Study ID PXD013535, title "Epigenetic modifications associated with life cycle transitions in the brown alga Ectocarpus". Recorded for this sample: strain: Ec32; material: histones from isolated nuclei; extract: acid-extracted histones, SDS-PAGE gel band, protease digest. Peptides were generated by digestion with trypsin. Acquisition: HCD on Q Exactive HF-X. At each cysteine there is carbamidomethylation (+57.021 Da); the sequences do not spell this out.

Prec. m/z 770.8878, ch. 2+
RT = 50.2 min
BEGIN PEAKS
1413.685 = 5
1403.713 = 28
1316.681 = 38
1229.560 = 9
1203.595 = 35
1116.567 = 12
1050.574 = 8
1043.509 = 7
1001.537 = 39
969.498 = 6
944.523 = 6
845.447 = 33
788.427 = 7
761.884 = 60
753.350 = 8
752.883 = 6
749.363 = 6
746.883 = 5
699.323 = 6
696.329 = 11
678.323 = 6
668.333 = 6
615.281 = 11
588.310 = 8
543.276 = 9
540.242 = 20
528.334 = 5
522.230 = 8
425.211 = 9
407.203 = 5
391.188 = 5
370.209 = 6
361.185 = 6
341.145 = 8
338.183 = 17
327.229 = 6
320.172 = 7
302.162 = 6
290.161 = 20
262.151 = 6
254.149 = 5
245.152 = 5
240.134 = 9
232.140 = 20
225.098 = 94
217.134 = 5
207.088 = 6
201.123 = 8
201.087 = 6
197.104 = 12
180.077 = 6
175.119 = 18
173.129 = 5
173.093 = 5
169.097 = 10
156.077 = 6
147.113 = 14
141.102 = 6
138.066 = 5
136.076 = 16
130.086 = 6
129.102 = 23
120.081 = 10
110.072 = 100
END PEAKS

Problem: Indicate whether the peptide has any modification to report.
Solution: No, none to report.

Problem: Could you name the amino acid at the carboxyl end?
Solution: Arginine, symbol R.

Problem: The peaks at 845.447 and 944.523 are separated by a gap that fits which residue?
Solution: The peaks are 99.076 apart, matching valine (V) with residue mass 99.068.

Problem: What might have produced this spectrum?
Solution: HSLSDGVGSLNLEGR
Match confidence: 0.99

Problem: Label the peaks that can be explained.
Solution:
175.12	y1
232.14	y2
361.19	y3
588.31	y5
788.43	y7
845.45	y8
944.52	y9
1001.54	y10
1116.57	y11
1203.60	y12
1316.68	y13
1403.71	y14
225.10	b2
338.18	b3
425.21	b4
540.24	b5
696.33	b7
753.35	b8
207.09	b2-H2O
320.17	b3-H2O
407.20	b4-H2O
522.23	b5-H2O
678.32	b7-H2O
197.10	a2
668.33	a7
761.88	precursor-H2O++
173.13	internal-SL-CO
201.12	internal-SL
110.07	H immonium

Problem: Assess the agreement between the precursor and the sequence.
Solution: Expected m/z 770.8893; deviation -2.0 ppm.

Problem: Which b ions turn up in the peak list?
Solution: b2, b3, b4, b5, b7 and b8.